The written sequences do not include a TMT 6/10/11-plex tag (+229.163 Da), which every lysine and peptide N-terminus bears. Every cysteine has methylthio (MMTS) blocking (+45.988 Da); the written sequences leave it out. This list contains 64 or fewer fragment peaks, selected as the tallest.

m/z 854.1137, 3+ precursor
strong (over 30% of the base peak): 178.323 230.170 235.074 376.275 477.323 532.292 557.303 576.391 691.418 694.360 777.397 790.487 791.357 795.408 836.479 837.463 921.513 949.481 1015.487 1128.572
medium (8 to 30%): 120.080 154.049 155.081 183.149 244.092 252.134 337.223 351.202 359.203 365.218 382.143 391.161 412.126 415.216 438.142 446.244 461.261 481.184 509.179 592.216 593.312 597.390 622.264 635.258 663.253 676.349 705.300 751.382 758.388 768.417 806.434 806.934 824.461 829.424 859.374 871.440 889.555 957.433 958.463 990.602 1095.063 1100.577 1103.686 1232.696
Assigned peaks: 376.275 -> y1 +K, 477.323 -> y2 +T, 576.391 -> y3 +V, 691.418 -> y4 +D, 790.487 -> y5 +V, 889.555 -> y6 +V, 990.602 -> y7 +T, 1103.686 -> y8 +L, 806.434 -> y12^2+, 446.244 -> b2 +DT, 593.312 -> b3 +F, 694.360 -> b4 +T, 795.408 -> b5 +T, 949.481 -> b7 +PG, 676.349 -> b4-H2O, 777.397 -> b5-H2O, 252.134 -> internal PGP, 412.126 -> internal PY[+79.9663]A, 415.216 -> internal TVVD, 438.142 -> internal PPY[+79.9663], 509.179 -> internal PPY[+79.9663]A, 592.216 -> internal PGPPY[+79.9663], 622.264 -> internal PPY[+79.9663]AL, 663.253 -> internal PGPPY[+79.9663]A, 120.080 -> imm. F, 230.170 -> intact tag, 806.934 -> y12^2+ 13C
Call: DTFTTPGPPY[+79.9663]ALTVVDVTK
Certainty: near certain
Calculated monoisotopic mass: 2559.3279 Da; Share of listed intensity explained: 50%; Bond coverage: 13 of 18; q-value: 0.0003; From protein: Titin (Ttn, A2ASS6); Residues: 15968-15986; Observed mass: 2559.319 Da

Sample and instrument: Species: Mus musculus. Sample conditions: strain: C57BL/6J; material: quadriceps muscle; extract: TiO2 phosphopeptide enrichment (acetyl-lysine flow-through); sex: female; mixed groups: young, aged, aged + Corylin, pooled reference. Protease: trypsin. These spectra were measured on Orbitrap Fusion Lumos.